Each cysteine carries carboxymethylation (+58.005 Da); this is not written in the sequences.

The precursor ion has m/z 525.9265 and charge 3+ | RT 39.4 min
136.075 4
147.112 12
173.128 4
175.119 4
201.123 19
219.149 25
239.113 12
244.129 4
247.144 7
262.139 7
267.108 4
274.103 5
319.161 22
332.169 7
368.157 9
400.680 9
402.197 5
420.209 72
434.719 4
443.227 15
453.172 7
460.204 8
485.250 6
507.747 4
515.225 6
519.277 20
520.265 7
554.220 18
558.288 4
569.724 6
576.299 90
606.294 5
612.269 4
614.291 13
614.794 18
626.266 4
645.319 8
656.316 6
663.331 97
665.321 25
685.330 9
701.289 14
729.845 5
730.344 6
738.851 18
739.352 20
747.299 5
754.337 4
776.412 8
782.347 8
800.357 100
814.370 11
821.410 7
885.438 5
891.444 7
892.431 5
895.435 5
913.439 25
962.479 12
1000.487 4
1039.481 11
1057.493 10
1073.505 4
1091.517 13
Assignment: VFTHEADLSGVTGDK - very strong
Modified residues: none
Error: +0.0 ppm
Matched intensity: 85%
Bond coverage: 14 of 14
Protein's organism: Sus scrofa
Measured neutral mass: 1574.758 Da
Stretches of unproven order: none
Labelled peaks: 147.112 y_1; 262.139 y_2; 319.161 y_3; 420.209 y_4; 519.277 y_5; 576.299 y_6; 663.331 y_7; 332.169 y_7(2+); 776.412 y_8; 891.444 y_9; 962.479 y_10; 1091.517 y_11; 614.794 y_12(2+); 665.321 y_13(2+); 738.851 y_14(2+); 247.144 b_2; 485.250 b_4; 614.291 b_5; 685.330 b_6; 800.357 b_7; 400.680 b_7(2+); 913.439 b_8; 1057.493 b_10; 244.129 y_2-H2O; 402.197 y_4-H2O; 558.288 y_6-H2O; 645.319 y_7-H2O; 1073.505 y_11-H2O; 656.316 y_13-H2O(2+); 729.845 y_14-H2O(2+); 730.344 y_14-NH3(2+); 782.347 b_7-H2O; 895.435 b_8-H2O; 1039.481 b_10-H2O; 219.149 a_2; 173.128 LS-CO internal; 201.123 LS internal; 239.113 TH internal; 267.108 HE internal; 274.103 TGD internal; 368.157 THE internal; 453.172 HEAD internal; 515.225 FTHE internal; 739.352 y_14(2+) iso1

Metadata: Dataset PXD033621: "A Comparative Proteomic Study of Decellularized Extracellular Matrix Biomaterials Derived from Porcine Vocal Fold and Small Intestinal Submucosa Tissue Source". Species: Sus scrofa. Experimental condition: material: vocal fold; treatment: native (not decellularized). The digesting enzyme was trypsin. Spectra from Orbitrap Fusion.